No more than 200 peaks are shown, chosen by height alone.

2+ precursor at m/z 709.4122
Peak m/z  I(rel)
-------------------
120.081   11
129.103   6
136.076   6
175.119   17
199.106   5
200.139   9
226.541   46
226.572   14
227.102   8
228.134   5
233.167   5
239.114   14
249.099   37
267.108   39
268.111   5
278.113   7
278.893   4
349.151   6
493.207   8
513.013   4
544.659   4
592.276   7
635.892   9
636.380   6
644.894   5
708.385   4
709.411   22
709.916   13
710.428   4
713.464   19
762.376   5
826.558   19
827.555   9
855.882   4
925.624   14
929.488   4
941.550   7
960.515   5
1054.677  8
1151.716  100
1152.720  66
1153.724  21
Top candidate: [Acetyl]-SHPEVLGVVVLAR (99%)
Molecular formula: C64H108N18O18 | Explained intensity: 75% | Cleavages seen: 9 of 12 | Protein: Phosphoglycerate mutase-like protein (FOMPIDRAFT_1133438, S8DQI7) | Observed mass: 1416.810 Da | Residues the ladder does not order: V10-A12
Interpreted peaks:
- 175.119: y1
- 713.464: y7
- 826.558: y8
- 925.624: y9
- 1054.677: y10
- 1151.716: y11
- 644.894: y12^2+
- 267.108: b2
- 493.207: b4
- 592.276: b5
- 762.376: b7
- 960.515: b9
- 635.892: y12-H2O^2+
- 636.380: y12-NH3^2+
- 249.099: b2-H2O
- 239.114: a2
- 709.411: prec^2+
- 199.106: internal PE-CO
- 227.102: internal PE
- 268.111: b2 isotope
- 709.916: prec^2+ isotope
- 827.555: y8 isotope
- 1152.720: y11 isotope
- 1153.724: y11 2nd isotope

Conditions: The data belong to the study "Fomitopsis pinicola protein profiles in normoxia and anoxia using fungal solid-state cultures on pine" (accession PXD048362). Taxonomy: Fomitopsis pinicola. The digesting enzyme was trypsin. The instrument used was Orbitrap Exploris 480.